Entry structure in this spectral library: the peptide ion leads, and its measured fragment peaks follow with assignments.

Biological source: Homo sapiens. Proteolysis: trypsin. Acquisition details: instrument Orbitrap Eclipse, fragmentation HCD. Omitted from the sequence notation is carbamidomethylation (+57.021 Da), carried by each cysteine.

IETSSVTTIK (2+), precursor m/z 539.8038
120.081|116
129.102|103 <y1-H2O>
147.113|200 <y1>
165.281|73
169.097|129
169.134|126
175.070|82 <internal SS>
175.119|181
185.092|131 <internal TT-H2O>
197.127|108
198.029|73
203.102|154 <internal TT>
215.139|702 <a2>
229.017|147
229.043|157
243.133|447 <b2>
297.221|85
305.670|100
353.719|71
361.246|106 <y3>
424.752|105
462.293|175 <y4>
521.797|90
561.362|93 <y5>
641.325|77
648.389|208 <y6>
680.408|116
706.433|138
735.426|199 <y7>
793.463|152
794.422|279
795.414|158
800.452|82
819.358|116
836.472|999 <y8>
865.433|90
947.500|251 <y9-H2O>
965.523|430 <y9>
1091.529|95
Assignment confidence: 99%

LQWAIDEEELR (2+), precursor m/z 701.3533
120.080|234
129.102|294
130.086|322
131.118|224
136.075|999
147.113|317
162.772|98
207.112|89
229.022|402
235.143|645
240.135|110
242.150|270 <b2>
249.159|106
260.197|212
263.139|243
432.575|92
510.260|158
593.741|117
613.376|101
629.371|113
635.817|122
675.331|160 <y5>
743.411|95
787.859|134
788.377|118
790.359|327 <y6>
831.400|184
831.888|215
847.461|140
863.398|123
863.875|148
887.939|129
903.443|373 <y7>
974.478|411 <y8>
1160.560|943 <y9>
Assignment confidence: 99%